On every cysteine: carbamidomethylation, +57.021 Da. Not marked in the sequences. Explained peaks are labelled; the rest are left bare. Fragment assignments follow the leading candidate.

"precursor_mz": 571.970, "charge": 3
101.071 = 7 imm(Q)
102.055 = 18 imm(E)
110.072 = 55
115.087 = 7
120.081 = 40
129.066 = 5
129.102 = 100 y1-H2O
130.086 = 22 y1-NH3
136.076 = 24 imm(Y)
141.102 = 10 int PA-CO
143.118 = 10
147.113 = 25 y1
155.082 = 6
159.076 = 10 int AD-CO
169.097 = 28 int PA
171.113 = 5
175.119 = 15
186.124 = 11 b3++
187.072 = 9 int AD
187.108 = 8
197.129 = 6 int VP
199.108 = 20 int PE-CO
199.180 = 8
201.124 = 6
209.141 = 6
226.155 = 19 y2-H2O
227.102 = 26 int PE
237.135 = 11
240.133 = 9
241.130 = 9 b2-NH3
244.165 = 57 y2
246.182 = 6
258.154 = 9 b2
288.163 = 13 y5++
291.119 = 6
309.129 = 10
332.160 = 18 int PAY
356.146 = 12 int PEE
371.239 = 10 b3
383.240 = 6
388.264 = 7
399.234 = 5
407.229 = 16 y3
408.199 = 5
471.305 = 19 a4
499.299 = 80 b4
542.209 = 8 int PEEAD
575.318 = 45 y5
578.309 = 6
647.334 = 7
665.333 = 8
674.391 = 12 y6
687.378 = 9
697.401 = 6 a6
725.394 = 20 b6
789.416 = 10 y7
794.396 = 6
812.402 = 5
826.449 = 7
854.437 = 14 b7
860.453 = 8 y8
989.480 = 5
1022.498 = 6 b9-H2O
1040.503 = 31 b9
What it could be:
* TRLQPEEADVPAYPK | 90%
PTMs: none; Formula: C76H120N20O25; Monoisotopic mass: 1712.8733 Da; Explained intensity: 72%; Bonds covered: 11 of 14; Protein: Death-inducer obliterator 1 (DIDO1, Q9BTC0)

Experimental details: Taxon: Homo sapiens. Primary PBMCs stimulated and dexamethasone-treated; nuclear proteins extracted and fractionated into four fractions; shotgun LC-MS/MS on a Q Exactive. The sample: material: peripheral blood mononuclear cells; treatment: inflammatory stimulation plus dexamethasone; extract: nuclear proteins; method: Q Exactive LC-MS/MS. Digest: trypsin. Fragmentation | HCD.